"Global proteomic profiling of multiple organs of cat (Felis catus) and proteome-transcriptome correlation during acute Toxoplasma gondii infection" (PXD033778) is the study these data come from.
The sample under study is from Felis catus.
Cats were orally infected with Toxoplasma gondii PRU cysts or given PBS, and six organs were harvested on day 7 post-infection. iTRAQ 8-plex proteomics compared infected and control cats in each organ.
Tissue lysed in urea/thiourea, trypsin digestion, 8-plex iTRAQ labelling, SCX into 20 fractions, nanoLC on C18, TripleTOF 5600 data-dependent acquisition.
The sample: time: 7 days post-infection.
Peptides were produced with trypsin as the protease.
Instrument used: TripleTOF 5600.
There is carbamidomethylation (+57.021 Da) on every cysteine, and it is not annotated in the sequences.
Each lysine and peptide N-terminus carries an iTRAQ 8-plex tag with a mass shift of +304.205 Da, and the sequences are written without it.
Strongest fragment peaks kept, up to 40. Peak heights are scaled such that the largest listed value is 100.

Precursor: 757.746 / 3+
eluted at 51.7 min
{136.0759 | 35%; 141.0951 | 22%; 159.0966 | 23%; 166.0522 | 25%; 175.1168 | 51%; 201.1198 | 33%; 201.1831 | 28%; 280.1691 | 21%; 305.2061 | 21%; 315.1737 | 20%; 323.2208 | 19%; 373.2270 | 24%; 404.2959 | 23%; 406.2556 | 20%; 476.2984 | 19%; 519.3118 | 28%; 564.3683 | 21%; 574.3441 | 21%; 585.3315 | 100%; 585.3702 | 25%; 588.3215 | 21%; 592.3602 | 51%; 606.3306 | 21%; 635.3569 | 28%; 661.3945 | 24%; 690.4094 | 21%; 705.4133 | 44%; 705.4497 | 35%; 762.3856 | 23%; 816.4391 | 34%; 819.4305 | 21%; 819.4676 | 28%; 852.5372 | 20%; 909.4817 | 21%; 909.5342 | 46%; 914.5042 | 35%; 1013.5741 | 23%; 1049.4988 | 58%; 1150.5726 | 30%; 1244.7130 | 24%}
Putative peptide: TSVLFGLVTGTENQFTPR
P(correct): 90%
Matched intensity: 27% | Backbone bonds with an ion: 7 of 17 | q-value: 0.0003 | Taxon: Felis catus
Peak identities:
  1049.4988 y9
  175.1168 y1
  592.3602 b3
  909.5342 b6
  705.4497 b4
  762.3856 y6
  564.3683 a3
  574.3441 b3-H2O
  406.2556 b1